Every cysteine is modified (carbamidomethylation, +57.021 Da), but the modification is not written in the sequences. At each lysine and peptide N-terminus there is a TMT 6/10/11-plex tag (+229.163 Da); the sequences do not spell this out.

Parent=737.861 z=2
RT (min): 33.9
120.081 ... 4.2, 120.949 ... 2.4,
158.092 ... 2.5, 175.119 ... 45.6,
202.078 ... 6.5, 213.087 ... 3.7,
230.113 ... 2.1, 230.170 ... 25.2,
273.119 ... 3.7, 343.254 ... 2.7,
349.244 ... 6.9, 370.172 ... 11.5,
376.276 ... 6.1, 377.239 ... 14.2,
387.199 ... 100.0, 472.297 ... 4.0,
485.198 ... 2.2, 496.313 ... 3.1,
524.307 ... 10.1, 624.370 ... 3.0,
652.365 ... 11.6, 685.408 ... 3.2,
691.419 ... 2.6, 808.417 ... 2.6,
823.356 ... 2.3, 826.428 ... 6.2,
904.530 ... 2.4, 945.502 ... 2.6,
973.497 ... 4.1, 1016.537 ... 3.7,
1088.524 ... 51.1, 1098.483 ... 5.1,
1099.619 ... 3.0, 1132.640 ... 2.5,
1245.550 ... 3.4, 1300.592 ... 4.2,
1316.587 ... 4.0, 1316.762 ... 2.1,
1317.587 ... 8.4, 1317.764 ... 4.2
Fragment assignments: [(175.119, "y_1 +R"), (387.199, "y_3 +PD"), (823.356, "y_7"), (1098.483, "y_9 +FQ"), (377.239, "b_1 +F"), (524.307, "b_2 +F"), (652.365, "b_3 +Q"), (826.428, "b_5 +SS"), (973.497, "b_6 +F"), (1088.524, "b_7 +D"), (1300.592, "b_9 +PD"), (158.092, "y_1-NH3"), (273.119, "y_2-NH3"), (370.172, "y_3-NH3"), (485.198, "y_4-NH3"), (808.417, "b_5-H2O"), (349.244, "a_1"), (496.313, "a_2"), (624.370, "a_3"), (945.502, "a_6"), (213.087, "internal-DP"), (120.081, "immonium F"), (230.170, "intact tag")]
Top hit: FFQSSFDPDR
ID confidence: almost certain, 99%
Modified residues: only the fixed ones; Monoisotopic mass: 1473.7091 Da; Explained intensity: 84%; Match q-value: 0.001; Measured neutral mass: 1473.707 Da; Order not fixed by the main ion series: P8-D9

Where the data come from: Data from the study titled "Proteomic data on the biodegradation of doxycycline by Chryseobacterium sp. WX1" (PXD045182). The analysed material came from Chryseobacterium sp. P567. Experimental condition: strain: WX1; material: cells; time: 24 h; medium: doxycycline degradation medium. Enzyme used for proteolysis: trypsin. MS instrument: Orbitrap Exploris 480 | fragmentation: HCD.